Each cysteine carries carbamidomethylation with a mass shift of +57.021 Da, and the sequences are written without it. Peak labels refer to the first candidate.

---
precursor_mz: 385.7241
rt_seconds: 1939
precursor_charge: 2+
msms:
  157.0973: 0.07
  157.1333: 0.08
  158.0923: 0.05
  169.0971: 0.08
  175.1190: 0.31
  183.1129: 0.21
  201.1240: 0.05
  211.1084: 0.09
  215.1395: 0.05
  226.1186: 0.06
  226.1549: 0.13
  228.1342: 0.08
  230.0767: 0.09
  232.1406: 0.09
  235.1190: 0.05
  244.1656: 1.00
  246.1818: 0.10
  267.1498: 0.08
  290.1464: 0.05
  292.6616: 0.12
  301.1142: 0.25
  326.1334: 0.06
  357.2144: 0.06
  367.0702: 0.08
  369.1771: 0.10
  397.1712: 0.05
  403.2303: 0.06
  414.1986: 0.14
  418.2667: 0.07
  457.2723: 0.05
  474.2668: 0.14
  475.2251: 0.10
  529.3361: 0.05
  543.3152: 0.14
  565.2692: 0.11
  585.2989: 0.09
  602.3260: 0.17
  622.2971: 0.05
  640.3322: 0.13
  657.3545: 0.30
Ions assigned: 244.17 is y2, 543.32 is y5, 657.35 is y6, 228.13 is b2, 414.20 is b4, 226.15 is y2-H2O, 640.33 is y6-NH3, 211.11 is b2-NH3, 326.13 is b3-NH3, 397.17 is b4-NH3, 301.11 is int(NDA)
Call: LNDAIPK (0.99)
Chemical formula: C34H59N9O11
Precursor error: +0.3 ppm
Matched intensity: 47%
Bonds covered: 4 of 6
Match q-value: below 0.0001

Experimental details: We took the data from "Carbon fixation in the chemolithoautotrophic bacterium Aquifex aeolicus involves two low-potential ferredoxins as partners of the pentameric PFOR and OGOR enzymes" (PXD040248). The material is from Aquifex aeolicus. Experimental condition: strain: VF5; material: cells; medium: SME mineral medium with thiosulfate under H2/CO2; time: late exponential phase; extract: total protein extract (5% SDS), S-Trap digestion. Proteins were digested with trypsin. The instrument was Q Exactive, and the fragmentation method was HCD.